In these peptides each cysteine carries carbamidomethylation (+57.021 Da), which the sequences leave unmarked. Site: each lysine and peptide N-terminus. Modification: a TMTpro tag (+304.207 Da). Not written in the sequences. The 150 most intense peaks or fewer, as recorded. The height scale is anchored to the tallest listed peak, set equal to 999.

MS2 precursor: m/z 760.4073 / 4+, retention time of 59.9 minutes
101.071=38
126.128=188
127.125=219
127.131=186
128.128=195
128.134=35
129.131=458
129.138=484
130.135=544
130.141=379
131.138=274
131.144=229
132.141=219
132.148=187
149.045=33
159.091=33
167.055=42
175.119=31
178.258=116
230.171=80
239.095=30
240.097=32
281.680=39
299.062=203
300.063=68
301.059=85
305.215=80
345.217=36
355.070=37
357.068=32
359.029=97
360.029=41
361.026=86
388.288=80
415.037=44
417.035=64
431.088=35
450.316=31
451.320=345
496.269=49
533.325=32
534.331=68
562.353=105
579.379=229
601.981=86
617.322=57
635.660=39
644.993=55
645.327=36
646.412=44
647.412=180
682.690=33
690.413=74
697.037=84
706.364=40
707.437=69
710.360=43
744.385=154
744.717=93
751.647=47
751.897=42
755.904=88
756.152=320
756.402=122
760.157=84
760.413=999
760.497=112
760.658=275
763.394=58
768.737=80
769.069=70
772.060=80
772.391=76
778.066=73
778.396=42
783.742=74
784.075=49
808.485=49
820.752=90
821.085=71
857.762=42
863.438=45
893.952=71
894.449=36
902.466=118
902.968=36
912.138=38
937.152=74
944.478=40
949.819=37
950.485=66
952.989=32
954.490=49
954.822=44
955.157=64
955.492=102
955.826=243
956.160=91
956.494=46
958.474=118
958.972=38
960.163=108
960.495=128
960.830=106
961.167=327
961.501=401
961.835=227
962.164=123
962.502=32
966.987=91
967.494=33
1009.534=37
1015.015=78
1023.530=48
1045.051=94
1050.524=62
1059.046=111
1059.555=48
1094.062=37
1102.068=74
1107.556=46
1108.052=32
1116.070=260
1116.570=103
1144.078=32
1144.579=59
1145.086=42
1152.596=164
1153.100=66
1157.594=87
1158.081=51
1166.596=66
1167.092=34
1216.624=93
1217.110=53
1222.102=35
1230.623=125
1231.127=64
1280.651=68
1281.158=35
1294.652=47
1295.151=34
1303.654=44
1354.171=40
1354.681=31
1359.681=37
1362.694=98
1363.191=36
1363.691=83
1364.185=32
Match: RLCQENQWLRDELANTQQK
Confidence: very strong, 99%
Chemical formula: C117[13C]14H214N36[15N]4O40S | Monoisotopic mass: 3037.6013 Da | Precursor mass error: -0.4 ppm | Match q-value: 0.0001 | Protein: Kinesin light chain 1 (Klc1, O88447) | Position in protein: 112-130 | Measured neutral mass: 3037.600 Da | Order not shown by the fragments: L2-E5, N6-Q7, L9-D11
Ion assignments: 760.413 precursor++++, 130.135 reporter ion, 129.138 reporter ion, 129.131 reporter ion, 130.141 reporter ion, 451.320 y1, 756.152 precursor-NH3++++, 760.658 precursor++++ isotope, 131.138 reporter ion, 1116.070 b15++, 131.144 reporter ion, 579.379 y2, 132.141 reporter ion, 127.125 reporter ion, 128.128 reporter ion, 126.128 reporter ion, 132.148 reporter ion, 127.131 reporter ion, 744.385 b15+++, 1230.623 b17++, 756.402 precursor-NH3++++ isotope, 958.474 b12-NH3++, 902.466 b11++, 1059.046 b14++, 562.353 y2-NH3, 1116.570 b15++ isotope, 744.717 b15+++ isotope, 966.987 b12++, 820.752 b17+++, 755.904 precursor-H2O++++, 1157.594 b16-H2O++, 601.981 b11+++, 305.215 intact tag, 1015.015 b13-NH3++, 690.413 y3-NH3, 778.066 b16+++, 893.952 b11-NH3++, 821.085 b17+++ isotope, 707.437 y3, 1280.651 y18-H2O++, 1166.596 b16++, 1231.127 b17++ isotope, 1144.579 y16-NH3++, 617.322 b7++, 644.993 b12+++, 1158.081 b16-NH3++, 808.485 y4, 496.269 b5++, 1023.530 b13++, 1059.555 b14++ isotope, 1294.652 b18++, 1107.556 b15-NH3++, 863.438 b18+++, 710.360 b8++, 1145.086 y16-NH3++ isotope, 778.396 b16+++ isotope, 706.364 b14+++, 281.680 y2-NH3++, 101.071 imm(Q), 958.972 b12-NH3++ isotope, 645.327 y18++++, 894.449 b11-NH3++ isotope, 902.968 b11++ isotope, 1222.102 b17-NH3++, 1281.158 y18-H2O++ isotope, 128.134 reporter ion, 1295.151 b18++ isotope, 1167.092 b16++ isotope, 967.494 b12++ isotope, 159.091 imm(W), 682.690 b13+++, 1108.052 b15-NH3++ isotope

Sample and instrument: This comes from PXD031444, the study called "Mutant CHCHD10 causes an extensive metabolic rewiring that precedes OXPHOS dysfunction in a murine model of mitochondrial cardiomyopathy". The sample material stems from Mus musculus. Conditions of this sample: material: heart. Digest: trypsin. Which instrument and fragmentation? Orbitrap Fusion Lumos and HCD.